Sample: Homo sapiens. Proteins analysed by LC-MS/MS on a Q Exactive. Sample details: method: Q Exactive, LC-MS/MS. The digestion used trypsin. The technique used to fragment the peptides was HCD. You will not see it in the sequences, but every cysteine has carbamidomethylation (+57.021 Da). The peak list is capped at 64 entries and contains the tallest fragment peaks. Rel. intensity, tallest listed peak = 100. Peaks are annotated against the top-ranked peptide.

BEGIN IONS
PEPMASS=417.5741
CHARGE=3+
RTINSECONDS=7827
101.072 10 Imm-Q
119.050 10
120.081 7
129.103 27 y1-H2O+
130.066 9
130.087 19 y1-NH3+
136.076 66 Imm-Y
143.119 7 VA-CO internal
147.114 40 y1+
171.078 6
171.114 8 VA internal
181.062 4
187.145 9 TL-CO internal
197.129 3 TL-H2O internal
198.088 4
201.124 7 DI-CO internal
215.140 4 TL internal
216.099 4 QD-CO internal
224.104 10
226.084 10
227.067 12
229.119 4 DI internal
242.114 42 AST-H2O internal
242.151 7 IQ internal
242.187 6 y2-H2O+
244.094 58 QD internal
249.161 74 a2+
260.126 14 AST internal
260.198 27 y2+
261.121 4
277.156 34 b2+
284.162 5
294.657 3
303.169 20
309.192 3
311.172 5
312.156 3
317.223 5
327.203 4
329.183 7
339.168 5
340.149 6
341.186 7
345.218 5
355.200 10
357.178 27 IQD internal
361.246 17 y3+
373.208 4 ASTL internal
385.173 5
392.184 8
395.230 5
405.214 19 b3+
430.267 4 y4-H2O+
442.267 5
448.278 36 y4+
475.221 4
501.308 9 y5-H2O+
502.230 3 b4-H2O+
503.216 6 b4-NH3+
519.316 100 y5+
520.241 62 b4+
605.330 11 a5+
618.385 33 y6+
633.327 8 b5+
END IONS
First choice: YIQDIVASTLK (0.99)
Chemical formula: C57H95N13O18
Precursor error: +6.9 ppm
Cleavages seen: 9 of 10
Observed mass: 1249.700 Da
Residues the ladder does not order: Y1-I2